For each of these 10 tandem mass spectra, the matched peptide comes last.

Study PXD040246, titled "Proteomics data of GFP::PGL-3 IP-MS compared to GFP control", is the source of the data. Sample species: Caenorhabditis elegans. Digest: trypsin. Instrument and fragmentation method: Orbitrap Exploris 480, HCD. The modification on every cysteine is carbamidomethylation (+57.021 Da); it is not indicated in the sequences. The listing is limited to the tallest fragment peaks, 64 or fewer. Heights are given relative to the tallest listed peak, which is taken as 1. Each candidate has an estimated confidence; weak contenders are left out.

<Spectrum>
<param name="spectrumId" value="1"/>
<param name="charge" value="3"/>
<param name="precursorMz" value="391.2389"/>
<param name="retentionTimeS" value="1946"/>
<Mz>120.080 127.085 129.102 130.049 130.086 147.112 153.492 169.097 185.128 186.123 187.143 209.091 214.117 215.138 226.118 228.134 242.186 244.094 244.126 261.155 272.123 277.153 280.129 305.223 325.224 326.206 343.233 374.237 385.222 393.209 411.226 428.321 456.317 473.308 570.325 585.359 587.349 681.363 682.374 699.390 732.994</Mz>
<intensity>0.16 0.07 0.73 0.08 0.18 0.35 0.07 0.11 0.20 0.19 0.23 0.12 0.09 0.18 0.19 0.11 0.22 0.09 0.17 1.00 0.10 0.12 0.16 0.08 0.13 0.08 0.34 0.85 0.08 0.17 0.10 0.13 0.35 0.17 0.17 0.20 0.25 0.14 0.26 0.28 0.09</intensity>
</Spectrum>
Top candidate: KLTLENVINK (0.99)
Chemical formula: C52H94N14O16
Calculated monoisotopic mass: 1170.6972 Da
Source protein: Piwi domain-containing protein (ppw-2, Q9N585)
Residues: 649-658
Measured neutral mass: 1170.695 Da
Fragment ions: 147.112 (y1+); 261.155 (y2+); 374.237 (y3+); 473.308 (y4+); 587.349 (y5+); 242.186 (b2+); 343.233 (b3+); 456.317 (b4+); 585.359 (b5+); 129.102 (y1-H2O+); 130.086 (y1-NH3+); 244.126 (y2-NH3+); 570.325 (y5-NH3+); 325.224 (b3-H2O+); 326.206 (b3-NH3+); 682.374 (b6-NH3+); 428.321 (a4+); 186.123 (NV-CO internal); 187.143 (LT-CO internal); 214.117 (NV internal); 215.138 (LT internal); 228.134 (IN internal); 244.094 (EN internal)

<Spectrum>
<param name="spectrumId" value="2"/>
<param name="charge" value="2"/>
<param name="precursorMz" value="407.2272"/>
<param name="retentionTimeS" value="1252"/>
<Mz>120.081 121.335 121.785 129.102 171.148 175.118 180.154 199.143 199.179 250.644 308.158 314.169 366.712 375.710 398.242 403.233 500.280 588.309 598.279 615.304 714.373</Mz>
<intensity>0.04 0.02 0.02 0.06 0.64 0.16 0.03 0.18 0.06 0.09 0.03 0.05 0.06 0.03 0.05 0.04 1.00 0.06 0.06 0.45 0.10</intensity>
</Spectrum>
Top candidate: VVDPIDR (0.99)
Chemical formula: C35H60N10O12
Calculated monoisotopic mass: 812.4392 Da
Source protein: Mitochondrial import inner membrane translocase subunit Tim21 (CELE_F32A11.1, O62198)
Residues: 29-35
Measured neutral mass: 812.440 Da
Fragment ions: 175.118 (y1+); 403.233 (y3+); 500.280 (y4+); 250.644 (y4++); 615.304 (y5+); 308.158 (y5++); 714.373 (y6+); 199.143 (b2+); 314.169 (b3+); 598.279 (y5-NH3+); 171.148 (a2+)

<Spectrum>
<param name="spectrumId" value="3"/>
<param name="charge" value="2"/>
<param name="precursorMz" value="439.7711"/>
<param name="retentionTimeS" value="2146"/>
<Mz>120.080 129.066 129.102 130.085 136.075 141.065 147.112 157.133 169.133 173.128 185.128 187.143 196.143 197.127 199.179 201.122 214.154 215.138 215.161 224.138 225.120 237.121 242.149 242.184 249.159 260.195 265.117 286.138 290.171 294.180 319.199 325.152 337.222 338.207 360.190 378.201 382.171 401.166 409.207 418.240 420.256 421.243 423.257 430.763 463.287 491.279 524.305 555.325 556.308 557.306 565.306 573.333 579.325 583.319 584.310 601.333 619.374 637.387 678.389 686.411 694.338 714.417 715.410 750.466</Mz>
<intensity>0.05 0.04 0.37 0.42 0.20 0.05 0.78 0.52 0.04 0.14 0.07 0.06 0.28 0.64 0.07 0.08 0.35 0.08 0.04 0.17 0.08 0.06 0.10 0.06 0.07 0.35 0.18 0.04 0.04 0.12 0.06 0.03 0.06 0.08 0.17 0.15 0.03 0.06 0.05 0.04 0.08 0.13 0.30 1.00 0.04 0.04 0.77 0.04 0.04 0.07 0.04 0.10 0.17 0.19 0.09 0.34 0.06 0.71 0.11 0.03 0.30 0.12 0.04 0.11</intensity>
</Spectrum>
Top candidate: QLLTYIK (0.99)
Chemical formula: C42H71N9O11
Calculated monoisotopic mass: 877.5273 Da
Source protein: COP9 signalosome complex subunit 2 (csn-2, O01422)
Residues: 91-97
Measured neutral mass: 877.528 Da
Fragment ions: 147.112 (y1+); 260.195 (y2+); 423.257 (y3+); 524.305 (y4+); 637.387 (y5+); 319.199 (y5++); 750.466 (y6+); 242.149 (b2+); 129.102 (y1-H2O+); 130.085 (y1-NH3+); 242.184 (y2-H2O+); 619.374 (y5-H2O+); 224.138 (b2-H2O+); 225.120 (b2-NH3+); 337.222 (b3-H2O+); 338.207 (b3-NH3+); 601.333 (b5-H2O+); 714.417 (b6-H2O+); 214.154 (a2+); 430.763 (prec-H2O++); 187.143 (LT-CO internal); 197.127 (LT-H2O internal); 215.138 (LT internal); 237.121 (TY-CO internal); 265.117 (TY internal); 360.190 (LTY-H2O internal); 378.201 (LTY internal); 136.075 (imm Y)

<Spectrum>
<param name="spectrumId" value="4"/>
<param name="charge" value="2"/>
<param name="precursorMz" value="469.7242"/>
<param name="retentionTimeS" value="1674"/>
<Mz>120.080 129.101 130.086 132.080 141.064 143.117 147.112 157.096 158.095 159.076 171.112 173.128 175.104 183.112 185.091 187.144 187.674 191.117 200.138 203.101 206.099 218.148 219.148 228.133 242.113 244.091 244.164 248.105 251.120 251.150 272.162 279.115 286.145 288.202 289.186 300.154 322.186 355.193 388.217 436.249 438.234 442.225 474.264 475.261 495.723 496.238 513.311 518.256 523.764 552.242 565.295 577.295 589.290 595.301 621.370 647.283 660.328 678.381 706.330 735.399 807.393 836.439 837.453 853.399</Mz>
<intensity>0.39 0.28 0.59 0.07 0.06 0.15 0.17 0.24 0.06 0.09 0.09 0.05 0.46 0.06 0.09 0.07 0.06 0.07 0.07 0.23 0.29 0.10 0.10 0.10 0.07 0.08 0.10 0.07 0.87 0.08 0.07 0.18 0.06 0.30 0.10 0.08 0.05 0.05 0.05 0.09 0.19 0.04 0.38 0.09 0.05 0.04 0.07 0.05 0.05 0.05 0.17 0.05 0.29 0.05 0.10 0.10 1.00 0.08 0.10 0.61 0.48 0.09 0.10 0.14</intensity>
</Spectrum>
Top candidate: MFADGEIR (0.99)
Chemical formula: C40H63N11O13S
Calculated monoisotopic mass: 937.4328 Da
Source protein: Dicer-related helicase (drh-1, G5EDI8)
Residues: 761-768
Measured neutral mass: 937.434 Da
Fragment ions: 288.202 (y2+); 474.264 (y4+); 589.290 (y5+); 660.328 (y6+); 807.393 (y7+); 279.115 (b2+); 286.145 (y5-H2O++); 251.120 (a2+); 244.091 (ADG internal); 300.154 (GEI internal); 120.080 (imm F)

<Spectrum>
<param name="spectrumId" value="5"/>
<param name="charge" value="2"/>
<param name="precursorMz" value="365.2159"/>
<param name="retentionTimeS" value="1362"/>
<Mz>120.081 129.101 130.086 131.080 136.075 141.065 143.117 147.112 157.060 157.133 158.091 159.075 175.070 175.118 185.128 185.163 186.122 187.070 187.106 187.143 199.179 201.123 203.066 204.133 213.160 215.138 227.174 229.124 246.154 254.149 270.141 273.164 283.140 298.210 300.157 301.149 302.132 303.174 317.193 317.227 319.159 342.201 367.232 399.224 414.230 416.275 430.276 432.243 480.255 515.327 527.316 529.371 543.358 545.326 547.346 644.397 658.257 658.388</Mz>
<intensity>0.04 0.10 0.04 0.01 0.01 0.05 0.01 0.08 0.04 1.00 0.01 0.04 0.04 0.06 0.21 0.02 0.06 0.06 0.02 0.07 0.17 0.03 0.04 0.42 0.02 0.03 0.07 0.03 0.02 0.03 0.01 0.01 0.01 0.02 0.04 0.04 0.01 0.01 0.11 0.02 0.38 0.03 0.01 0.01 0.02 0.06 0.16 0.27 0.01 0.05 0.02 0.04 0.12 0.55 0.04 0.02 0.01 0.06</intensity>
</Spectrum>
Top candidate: ADLLAAR (0.90)
Chemical formula: C31H56N10O10
Calculated monoisotopic mass: 728.4181 Da
Source protein: Tudor domain-containing protein (CELE_K02F6.7, O16628)
Residues: 427-433
Measured neutral mass: 728.417 Da
Fragment ions: 175.118 (y1+); 246.154 (y2+); 317.193 (y3+); 430.276 (y4+); 543.358 (y5+); 658.388 (y6+); 187.070 (b2+); 300.157 (b3+); 158.091 (y1-NH3+); 159.075 (a2+)

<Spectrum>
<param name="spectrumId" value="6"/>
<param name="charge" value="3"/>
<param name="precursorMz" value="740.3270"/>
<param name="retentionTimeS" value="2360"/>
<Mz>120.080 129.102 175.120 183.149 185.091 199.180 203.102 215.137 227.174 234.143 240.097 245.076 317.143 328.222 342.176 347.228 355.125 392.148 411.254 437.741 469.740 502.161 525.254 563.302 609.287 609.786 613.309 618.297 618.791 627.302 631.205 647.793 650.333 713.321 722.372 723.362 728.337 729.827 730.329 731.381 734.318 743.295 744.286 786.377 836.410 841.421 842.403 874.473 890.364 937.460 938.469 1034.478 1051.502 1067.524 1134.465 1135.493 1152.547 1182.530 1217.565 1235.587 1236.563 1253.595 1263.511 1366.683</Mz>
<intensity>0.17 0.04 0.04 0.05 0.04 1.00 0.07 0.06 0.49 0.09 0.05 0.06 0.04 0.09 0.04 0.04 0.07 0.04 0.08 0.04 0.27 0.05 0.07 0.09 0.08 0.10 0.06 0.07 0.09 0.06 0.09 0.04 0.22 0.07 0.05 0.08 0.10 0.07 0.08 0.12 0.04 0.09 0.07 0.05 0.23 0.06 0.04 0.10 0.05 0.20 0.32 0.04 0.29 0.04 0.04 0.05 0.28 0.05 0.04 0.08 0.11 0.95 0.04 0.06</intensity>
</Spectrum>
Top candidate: QQDM(ox)ELFEDEPLDYM(ox)KR (0.99)
Chemical formula: C94H143N23O35S2
Calculated monoisotopic mass: 2217.9558 Da
Source protein: Exportin-2 (xpo-2, Q965V4)
Residues: 350-366
Measured neutral mass: 2217.959 Da
Fragment ions: 175.120 (y1+); 613.309 (y4+); 728.337 (y5+); 841.421 (y6+); 938.469 (y7+); 469.740 (y7++); 1067.524 (y8+); 1182.530 (y9+); 729.827 (y11++); 786.377 (y12++); 874.473 (y7-CH4SO+); 437.741 (y7-CH4SO++); 525.254 (y8-H2O++); 647.793 (y10-NH3++); 240.097 (b2-NH3+); 355.125 (b3-NH3+); 502.161 (b4-NH3+); 631.205 (b5-NH3+); 743.295 (b6-H2O+); 744.286 (b6-NH3+); 890.364 (b7-H2O+); 734.318 (prec-H2O+++); 120.080 (imm F); 730.329 (y11++ 13C)

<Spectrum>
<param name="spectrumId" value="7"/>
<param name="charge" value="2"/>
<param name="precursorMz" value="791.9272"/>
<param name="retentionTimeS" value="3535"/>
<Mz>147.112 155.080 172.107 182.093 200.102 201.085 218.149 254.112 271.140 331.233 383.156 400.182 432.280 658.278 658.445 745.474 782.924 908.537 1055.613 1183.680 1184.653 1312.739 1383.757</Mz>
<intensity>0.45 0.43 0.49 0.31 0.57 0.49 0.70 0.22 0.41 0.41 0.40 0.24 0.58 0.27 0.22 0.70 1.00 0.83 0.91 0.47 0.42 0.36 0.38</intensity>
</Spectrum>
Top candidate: QAAEQFYSLLTLAK (0.99)
Chemical formula: C73H115N17O22
Calculated monoisotopic mass: 1581.8403 Da
Source protein: Sister chromatid cohesion protein 1 (scc-1, Q19325)
Residues: 579-592
Measured neutral mass: 1581.840 Da
Fragment ions: 147.112 (y1+); 218.149 (y2+); 331.233 (y3+); 432.280 (y4+); 658.445 (y6+); 745.474 (y7+); 908.537 (y8+); 1055.613 (y9+); 1183.680 (y10+); 1383.757 (y12+); 200.102 (b2+); 271.140 (b3+); 400.182 (b4+); 182.093 (b2-H2O+); 254.112 (b3-NH3+); 383.156 (b4-NH3+); 658.278 (b6-NH3+); 172.107 (a2+); 782.924 (prec-H2O++); 201.085 (AE internal)

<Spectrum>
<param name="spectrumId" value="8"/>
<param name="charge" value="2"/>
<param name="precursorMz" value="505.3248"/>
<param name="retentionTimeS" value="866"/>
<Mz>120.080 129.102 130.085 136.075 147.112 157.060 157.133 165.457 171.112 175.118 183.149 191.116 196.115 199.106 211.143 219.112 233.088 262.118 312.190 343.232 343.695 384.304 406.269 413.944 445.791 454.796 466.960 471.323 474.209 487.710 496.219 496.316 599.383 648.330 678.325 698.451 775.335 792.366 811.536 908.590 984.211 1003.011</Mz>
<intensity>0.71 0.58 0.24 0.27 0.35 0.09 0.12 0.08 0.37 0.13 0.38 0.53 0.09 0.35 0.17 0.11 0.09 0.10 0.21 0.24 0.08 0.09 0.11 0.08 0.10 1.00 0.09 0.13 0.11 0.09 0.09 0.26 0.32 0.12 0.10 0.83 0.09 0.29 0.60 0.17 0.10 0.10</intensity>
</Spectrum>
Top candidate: TPIVQKPVK (0.99)
Chemical formula: C47H84N12O12
Calculated monoisotopic mass: 1008.6332 Da
Source protein: 4Fe-4S ferredoxin-type domain-containing protein (cid-1, Q09409)
Residues: 901-909
Measured neutral mass: 1008.635 Da
Fragment ions: 147.112 (y1+); 343.232 (y3+); 471.323 (y4+); 599.383 (y5+); 698.451 (y6+); 811.536 (y7+); 406.269 (y7++); 908.590 (y8+); 454.796 (y8++); 199.106 (b2+); 312.190 (b3+); 129.102 (y1-H2O+); 130.085 (y1-NH3+); 171.112 (a2+); 496.316 (prec-H2O++); 183.149 (PI-CO internal); 211.143 (PI internal)

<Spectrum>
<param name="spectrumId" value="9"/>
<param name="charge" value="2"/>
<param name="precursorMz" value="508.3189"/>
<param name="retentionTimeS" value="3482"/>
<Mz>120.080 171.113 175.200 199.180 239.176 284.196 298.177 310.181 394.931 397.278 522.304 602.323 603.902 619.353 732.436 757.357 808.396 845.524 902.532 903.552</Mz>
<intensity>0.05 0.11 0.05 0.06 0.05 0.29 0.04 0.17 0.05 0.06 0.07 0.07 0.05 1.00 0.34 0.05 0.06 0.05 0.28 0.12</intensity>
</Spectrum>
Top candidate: IGILPSIFR (0.99)
Chemical formula: C49H82N12O11
Calculated monoisotopic mass: 1014.6226 Da
Source protein: Exocyst complex component 1 (sec-3, Q20678)
Residues: 621-629
Measured neutral mass: 1014.623 Da
Fragment ions: 522.304 (y4+); 619.353 (y5+); 310.181 (y5++); 732.436 (y6+); 845.524 (y7+); 902.532 (y8+); 171.113 (b2+); 284.196 (b3+); 397.278 (b4+); 602.323 (y5-NH3+); 298.177 (LPS internal); 120.080 (imm F)

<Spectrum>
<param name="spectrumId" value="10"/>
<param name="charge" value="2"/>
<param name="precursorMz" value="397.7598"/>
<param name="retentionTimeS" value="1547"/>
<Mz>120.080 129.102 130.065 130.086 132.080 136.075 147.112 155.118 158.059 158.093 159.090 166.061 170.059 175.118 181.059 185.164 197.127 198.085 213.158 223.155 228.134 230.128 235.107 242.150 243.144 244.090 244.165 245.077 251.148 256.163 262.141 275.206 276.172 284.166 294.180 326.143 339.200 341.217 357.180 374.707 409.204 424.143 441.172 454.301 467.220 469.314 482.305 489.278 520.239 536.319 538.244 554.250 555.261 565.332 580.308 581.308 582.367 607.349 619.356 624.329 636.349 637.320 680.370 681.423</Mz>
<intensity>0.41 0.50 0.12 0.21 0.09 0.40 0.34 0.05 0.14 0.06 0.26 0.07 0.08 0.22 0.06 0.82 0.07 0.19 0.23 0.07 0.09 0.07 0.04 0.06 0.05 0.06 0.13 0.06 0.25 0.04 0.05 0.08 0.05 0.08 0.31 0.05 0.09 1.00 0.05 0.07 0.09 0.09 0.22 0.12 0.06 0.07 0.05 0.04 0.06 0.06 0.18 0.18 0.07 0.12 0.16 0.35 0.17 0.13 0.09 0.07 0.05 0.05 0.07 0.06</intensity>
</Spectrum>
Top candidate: LVQLPPK (0.99)
Chemical formula: C38H67N9O9
Calculated monoisotopic mass: 793.5062 Da
Source protein: Transcription termination factor 2 (CELE_F54E12.2, G5EEW5)
Residues: 752-758
Measured neutral mass: 793.505 Da
Fragment ions: 147.112 (y1+); 244.165 (y2+); 681.423 (y6+); 213.158 (b2+); 341.217 (b3+); 454.301 (b4+); 129.102 (y1-H2O+); 130.086 (y1-NH3+); 565.332 (y5-NH3+); 185.164 (a2+); 339.200 (QLP internal)